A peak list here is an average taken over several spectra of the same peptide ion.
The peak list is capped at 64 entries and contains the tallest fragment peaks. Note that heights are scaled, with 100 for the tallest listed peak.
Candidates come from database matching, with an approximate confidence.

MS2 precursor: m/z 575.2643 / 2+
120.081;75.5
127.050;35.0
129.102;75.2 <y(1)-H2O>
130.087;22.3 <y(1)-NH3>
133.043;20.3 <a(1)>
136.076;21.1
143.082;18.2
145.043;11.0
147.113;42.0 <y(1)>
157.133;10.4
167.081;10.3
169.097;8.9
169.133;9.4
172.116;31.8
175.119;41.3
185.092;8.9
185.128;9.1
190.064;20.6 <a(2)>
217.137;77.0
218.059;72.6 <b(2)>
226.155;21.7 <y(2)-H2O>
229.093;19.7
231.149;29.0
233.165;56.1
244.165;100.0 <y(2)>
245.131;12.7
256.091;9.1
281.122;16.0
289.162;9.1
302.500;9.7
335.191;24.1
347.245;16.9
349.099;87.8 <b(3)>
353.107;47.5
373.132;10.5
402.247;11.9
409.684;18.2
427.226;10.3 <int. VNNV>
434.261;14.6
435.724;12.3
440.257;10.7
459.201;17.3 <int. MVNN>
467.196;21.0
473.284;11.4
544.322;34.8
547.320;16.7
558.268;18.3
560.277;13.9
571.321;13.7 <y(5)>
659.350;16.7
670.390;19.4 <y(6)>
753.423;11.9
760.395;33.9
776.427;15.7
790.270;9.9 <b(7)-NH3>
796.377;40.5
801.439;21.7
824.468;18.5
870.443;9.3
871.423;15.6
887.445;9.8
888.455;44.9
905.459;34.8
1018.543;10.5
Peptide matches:
1. C[Carbamidomethyl]GMMVNNVPK, probability 99%
PTMs: carbamidomethylation on C1 | Chemical formula: C46H80N14O14S3 | Monoisotopic mass: 1148.5141 Da | Share of listed intensity explained: 33% | Cleavages seen: 6 of 9 | Taxon: Escherichia coli

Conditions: The biological source of the sample is Escherichia coli. Fragmentation was carried out by HCD.